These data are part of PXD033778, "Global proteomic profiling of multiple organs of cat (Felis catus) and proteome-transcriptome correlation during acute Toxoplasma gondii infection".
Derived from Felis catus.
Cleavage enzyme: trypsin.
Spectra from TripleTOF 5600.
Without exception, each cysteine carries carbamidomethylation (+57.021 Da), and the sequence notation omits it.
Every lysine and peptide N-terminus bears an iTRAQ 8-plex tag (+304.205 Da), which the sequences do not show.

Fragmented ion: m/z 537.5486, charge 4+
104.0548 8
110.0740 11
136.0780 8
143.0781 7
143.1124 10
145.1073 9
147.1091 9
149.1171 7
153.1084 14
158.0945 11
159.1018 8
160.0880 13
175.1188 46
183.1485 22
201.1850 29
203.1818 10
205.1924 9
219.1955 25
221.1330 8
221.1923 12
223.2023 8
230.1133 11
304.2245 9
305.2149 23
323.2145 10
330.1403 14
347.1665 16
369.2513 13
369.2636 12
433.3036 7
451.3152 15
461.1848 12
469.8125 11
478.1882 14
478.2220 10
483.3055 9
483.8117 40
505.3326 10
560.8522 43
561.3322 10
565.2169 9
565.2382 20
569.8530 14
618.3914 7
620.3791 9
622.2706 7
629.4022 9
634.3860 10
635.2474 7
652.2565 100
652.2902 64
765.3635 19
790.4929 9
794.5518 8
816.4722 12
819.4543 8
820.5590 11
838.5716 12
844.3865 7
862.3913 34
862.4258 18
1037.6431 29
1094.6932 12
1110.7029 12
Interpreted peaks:
- 175.1188: y1 +R
- 347.1665: y3 +GD
- 565.2382: y5 +SM
- 765.3635: y7 +IS
- 862.4258: y8 +P
- 369.2636: b1++ +K
- 838.5716: b2 +T
- 483.8117: b3++ +Q
- 1037.6431: b4 +A
- 569.8530: b5++ +T
- 158.0945: y1-NH3
- 330.1403: y3-NH3
- 461.1848: y4-NH3
- 635.2474: y6-NH3
- 844.3865: y8-H2O
- 820.5590: b2-H2O
- 560.8522: b5-H2O++
- 561.3322: b5-NH3++
- 634.3860: b6-H2O++
- 104.0548: M immonium
- 305.2149: tag ion
Candidates: {"KTQATFPISSMGDR": "99%"}
Mods: only the fixed ones
Calculated monoisotopic mass: 2146.1666 Da
Precursor mass error: -0.6 ppm
Cleavages seen: 10 of 13
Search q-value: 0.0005
Protein: Transglutaminase-like domain-containing protein (EPB42, A0ABI7ZGA9)
Location: 75-88
Taxon: Felis catus
Measured neutral mass: 2146.165 Da